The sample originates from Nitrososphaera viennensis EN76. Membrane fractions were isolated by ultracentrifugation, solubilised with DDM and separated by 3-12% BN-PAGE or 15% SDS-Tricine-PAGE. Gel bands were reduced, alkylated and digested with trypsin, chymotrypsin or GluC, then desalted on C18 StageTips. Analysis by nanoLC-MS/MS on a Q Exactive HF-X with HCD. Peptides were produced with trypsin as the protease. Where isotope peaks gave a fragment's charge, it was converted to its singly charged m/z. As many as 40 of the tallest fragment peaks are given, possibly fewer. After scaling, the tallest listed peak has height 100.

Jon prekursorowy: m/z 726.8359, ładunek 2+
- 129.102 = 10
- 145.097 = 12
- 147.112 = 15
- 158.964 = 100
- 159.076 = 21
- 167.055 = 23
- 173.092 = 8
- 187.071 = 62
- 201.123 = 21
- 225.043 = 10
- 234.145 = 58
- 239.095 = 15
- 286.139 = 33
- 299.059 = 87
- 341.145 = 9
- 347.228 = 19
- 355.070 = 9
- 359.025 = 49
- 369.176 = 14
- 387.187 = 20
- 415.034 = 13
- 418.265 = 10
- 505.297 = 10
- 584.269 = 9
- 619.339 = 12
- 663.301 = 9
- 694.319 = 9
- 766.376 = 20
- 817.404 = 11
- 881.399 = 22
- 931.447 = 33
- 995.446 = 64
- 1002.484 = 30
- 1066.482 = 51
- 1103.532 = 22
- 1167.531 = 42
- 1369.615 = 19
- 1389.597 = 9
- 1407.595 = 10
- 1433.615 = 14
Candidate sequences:
1. GEVTANDM[Oxidation]NSAISK 0.99
Mods: oxidation on M8
Chemical formula: C57H97N17O25S
Precursor mass error: +0.7 ppm
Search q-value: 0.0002
Residues the ladder does not order: G1-E2
Assignments: 147.11 = y1 | 234.15 = y2 | 347.23 = y3 | 418.27 = y4 | 505.30 = y5 | 619.34 = y6 | 766.38 = y7 | 881.40 = y8 | 995.45 = y9 | 1066.48 = y10 | 1167.53 = y11 | 584.27 = y11++ | 187.07 = b2 | 286.14 = b3 | 387.19 = b4 | 129.10 = y1-H2O | 817.40 = y8-CH4SO | 931.45 = y9-CH4SO | 1002.48 = y10-CH4SO | 1103.53 = y11-CH4SO | 369.18 = b4-H2O | 159.08 = a2 | 145.10 = int TA-CO | 173.09 = int TA | 201.12 = int VT